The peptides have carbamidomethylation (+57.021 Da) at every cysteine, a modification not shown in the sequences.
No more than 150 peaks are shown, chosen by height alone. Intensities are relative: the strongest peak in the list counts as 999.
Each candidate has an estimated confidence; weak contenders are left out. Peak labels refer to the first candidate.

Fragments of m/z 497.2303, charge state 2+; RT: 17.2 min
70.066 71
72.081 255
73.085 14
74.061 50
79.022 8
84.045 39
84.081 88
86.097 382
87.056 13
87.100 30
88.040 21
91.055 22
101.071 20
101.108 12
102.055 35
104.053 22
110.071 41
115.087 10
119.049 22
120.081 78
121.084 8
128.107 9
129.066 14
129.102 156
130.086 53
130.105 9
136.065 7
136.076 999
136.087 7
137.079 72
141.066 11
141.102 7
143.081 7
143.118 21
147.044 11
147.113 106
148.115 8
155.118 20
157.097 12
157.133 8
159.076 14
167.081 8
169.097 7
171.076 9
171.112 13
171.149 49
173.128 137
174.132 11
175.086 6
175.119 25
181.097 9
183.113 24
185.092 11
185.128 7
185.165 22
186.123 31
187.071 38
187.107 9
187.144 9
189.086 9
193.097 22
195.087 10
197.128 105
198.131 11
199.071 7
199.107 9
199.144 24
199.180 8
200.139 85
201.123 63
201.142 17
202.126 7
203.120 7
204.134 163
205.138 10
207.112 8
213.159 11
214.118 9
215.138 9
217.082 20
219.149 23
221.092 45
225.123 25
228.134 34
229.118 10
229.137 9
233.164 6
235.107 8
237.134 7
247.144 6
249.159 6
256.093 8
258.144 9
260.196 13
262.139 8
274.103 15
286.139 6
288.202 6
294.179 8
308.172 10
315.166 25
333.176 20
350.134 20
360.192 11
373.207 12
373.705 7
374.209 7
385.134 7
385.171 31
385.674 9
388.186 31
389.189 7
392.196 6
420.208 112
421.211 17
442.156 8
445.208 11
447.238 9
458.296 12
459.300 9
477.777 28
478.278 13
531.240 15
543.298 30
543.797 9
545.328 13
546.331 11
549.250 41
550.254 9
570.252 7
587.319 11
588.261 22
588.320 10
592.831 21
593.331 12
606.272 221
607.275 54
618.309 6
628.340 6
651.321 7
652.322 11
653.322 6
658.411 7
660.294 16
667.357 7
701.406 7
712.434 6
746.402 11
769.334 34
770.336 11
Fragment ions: 147.113: y1 | 204.134: y2 | 333.176: y3 | 420.208: y4 | 549.250: y5 | 606.272: y6 | 769.334: y7 | 385.171: y7^2 | 225.123: b2 | 388.186: b3 | 445.208: b4 | 129.102: y1-H2O | 130.086: y1-NH3 | 186.123: y2-H2O | 187.107: y2-NH3 | 315.166: y3-H2O | 531.240: y5-H2O | 588.261: y6-H2O | 207.112: b2-H2O | 84.045: a1 | 197.128: a2 | 360.192: a3 | 159.076: internal-GE-CO | 187.071: internal-GE | 189.086: internal-ES-CO | 193.097: internal-YG-CO | 199.071: internal-ES-H2O | 217.082: internal-ES | 221.092: internal-YG | 256.093: internal-GES-H2O | 274.103: internal-GES | 350.134: internal-YGE | 84.081: imm K-NH3 | 86.097: imm L/I | 101.071: imm Q | 101.108: imm K | 102.055: imm E | 136.076: imm Y | 87.100: imm L/I+i | 130.105: y1-H2O+i | 137.079: imm Y+i | 148.115: y1+i | 198.131: a2+i | 205.138: y2+i | 385.674: y7^2+i | 389.189: b3+i | 421.211: y4+i | 550.254: y5+i | 607.275: y6+i | 770.336: y7+i
Ranking:
#1 [Gln->pyro-Glu]-QLYGESEGK (almost certain, 99%)
PTMs: cyclisation to pyroglutamate on the N-terminus
Elemental formula: C43H64N10O17
Theoretical neutral mass: 992.4451 Da
Error: +1.0 ppm
Bonds covered: 7 of 8
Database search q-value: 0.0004
Species: Acetivibrio thermocellus
Observed mass: 992.446 Da

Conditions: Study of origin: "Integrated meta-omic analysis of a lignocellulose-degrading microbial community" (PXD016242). Sample details: organism: SEM1b microbial consortium (Ruminiclostridium thermocellum, Coprothermobacter proteolyticus, Methanothermobacter thermautotrophicus and others); material: cells from culture; medium: spruce cellulose medium; time: 13 h. Peptides were generated by digestion with trypsin. The peptide ions were fragmented by HCD; the mass spectrometer was Q Exactive.